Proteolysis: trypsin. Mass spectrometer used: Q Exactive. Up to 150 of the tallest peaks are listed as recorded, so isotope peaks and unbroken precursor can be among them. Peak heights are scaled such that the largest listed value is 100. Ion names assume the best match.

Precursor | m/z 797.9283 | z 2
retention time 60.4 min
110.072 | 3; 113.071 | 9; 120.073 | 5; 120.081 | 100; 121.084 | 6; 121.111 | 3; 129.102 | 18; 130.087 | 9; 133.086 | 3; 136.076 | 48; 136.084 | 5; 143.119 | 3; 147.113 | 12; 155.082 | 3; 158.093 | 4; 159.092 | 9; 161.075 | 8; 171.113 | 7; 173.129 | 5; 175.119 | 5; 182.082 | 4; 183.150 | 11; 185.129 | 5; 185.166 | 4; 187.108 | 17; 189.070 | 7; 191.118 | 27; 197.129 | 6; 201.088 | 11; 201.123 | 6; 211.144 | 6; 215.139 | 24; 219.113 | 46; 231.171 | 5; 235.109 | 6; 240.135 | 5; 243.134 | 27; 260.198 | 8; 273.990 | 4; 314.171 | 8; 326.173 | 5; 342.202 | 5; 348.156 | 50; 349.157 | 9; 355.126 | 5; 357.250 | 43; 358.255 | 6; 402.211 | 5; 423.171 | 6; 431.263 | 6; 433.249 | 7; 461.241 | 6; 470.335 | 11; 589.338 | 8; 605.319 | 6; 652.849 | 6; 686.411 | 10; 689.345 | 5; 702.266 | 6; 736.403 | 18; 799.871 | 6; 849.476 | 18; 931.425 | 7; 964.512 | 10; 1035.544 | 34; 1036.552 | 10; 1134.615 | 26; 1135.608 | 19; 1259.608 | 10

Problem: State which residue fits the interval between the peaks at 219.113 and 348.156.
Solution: Between the peaks lies a gap of 129.043, matching glutamate (E), for which the residue mass is 129.043.

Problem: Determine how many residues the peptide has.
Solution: Peptide length = 15 residues.

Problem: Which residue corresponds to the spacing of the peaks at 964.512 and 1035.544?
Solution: Between the peaks lies a gap of 71.032, matching alanine (A), for which the residue mass is 71.037.

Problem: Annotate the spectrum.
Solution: 120.081 -> Imm-F, 121.084 -> Imm-F M+1, 129.102 -> y1-H2O, 130.087 -> y1-NH3, 143.119 -> internal VA-CO, 147.113 -> y1, 171.113 -> internal VA, 191.118 -> a2, 201.088 -> internal AE, 215.139 -> internal EI-CO, 219.113 -> b2, 235.109 -> internal FS, 243.134 -> internal EI, 260.198 -> y2, 314.171 -> internal AEI, 342.202 -> internal EIV, 348.156 -> b3, 349.157 -> b3 M+1, 431.263 -> y4, 461.241 -> b4, 589.338 -> y6, 736.403 -> y7, 849.476 -> y8, 964.512 -> y9, 1035.544 -> y10, 1036.552 -> y10 M+1, 1134.615 -> y11

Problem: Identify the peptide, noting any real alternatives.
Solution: {"FAEIVADIFSANGIK": 0.99}

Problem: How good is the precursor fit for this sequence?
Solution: Calculation gives m/z 797.9274, hence an error of +1.1 ppm.

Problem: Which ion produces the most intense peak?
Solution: The ion Imm-F gives the peak at m/z 120.081; it corresponds to the immonium ion of phenylalanine.

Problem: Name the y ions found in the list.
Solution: y1, y2, y4, y6, y7, y8, y9, y10 and y11.

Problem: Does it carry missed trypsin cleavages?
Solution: No missed cleavages.